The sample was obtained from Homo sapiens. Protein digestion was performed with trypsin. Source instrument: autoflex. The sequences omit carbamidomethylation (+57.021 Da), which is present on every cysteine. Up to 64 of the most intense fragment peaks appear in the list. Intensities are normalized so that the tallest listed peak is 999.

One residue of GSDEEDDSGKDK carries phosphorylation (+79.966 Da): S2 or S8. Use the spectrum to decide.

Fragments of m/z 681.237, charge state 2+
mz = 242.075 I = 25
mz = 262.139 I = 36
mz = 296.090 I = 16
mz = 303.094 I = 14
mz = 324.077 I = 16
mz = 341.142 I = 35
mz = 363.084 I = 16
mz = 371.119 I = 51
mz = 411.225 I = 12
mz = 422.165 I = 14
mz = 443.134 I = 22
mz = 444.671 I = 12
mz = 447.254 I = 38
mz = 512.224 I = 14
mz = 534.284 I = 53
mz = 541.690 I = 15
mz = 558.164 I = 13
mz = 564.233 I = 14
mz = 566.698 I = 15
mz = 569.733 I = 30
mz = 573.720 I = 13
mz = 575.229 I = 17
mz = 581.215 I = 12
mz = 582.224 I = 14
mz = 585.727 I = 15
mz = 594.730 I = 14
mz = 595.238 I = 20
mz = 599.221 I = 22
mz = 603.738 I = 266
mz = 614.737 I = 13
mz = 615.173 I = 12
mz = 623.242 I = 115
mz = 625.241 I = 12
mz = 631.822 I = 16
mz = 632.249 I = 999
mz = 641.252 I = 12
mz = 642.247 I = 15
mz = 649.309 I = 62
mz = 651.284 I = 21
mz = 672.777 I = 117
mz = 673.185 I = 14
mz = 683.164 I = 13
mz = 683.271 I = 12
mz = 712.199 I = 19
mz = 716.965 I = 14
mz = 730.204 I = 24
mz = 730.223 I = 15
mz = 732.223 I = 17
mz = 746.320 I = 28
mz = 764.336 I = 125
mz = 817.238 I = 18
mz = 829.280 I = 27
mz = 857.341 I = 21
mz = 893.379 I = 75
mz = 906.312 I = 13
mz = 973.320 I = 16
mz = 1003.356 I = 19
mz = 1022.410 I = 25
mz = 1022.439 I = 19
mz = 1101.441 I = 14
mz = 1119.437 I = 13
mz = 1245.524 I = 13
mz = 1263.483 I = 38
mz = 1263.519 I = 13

y6 at 649.309, y7 at 764.336 and y8 at 893.379: consistent with S2, not with S8. The modification sits at S2, so the peptide is GS[+79.9663]DEEDDSGKDK.

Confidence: 99%
What each peak is: b3-H3PO4 242.075; y2 262.139; b4-H3PO4 371.119; y4 447.254; y5 534.284; y11-H3PO4++ 603.738; prec-H3PO4++ 632.249; y6 649.309; b7-H3PO4 730.223; y7-H2O 746.320; y7 764.336; b8-H3PO4 817.238; y8 893.379; y9 1022.410; y10-H2O 1119.437